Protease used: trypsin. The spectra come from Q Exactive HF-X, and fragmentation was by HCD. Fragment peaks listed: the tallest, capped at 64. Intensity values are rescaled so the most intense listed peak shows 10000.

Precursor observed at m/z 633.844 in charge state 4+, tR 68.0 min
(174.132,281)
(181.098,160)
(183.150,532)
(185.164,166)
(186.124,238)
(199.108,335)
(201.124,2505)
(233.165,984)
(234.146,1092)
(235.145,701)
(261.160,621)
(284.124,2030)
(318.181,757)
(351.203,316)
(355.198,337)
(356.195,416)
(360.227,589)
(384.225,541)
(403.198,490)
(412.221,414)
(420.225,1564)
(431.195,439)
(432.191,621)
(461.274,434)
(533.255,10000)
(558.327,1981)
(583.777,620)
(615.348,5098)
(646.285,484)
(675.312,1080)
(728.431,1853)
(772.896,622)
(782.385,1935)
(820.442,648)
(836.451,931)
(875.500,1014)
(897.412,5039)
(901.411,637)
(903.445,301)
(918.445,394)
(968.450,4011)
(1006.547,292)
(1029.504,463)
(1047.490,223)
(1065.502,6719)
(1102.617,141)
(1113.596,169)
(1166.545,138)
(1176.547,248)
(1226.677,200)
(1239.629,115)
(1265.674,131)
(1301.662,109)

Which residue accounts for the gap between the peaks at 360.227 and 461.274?
gap=101.047; residue=threonine (T); residue mass=101.048

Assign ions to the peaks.
186.12: y2-H2O
318.18: int FLG
355.20: int PEK
360.23: y4
412.22: int PTGVG
432.19: b5
461.27: y5
558.33: y6
615.35: y7
675.31: b7
728.43: y8
772.90: b15++
875.50: y9
901.41: b9
1029.50: b10
1239.63: b12

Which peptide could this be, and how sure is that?
1. AATGMKDPEKPIGTFLFLGPTGVGK: 99%

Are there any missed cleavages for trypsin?
The peptide has 1, after K6.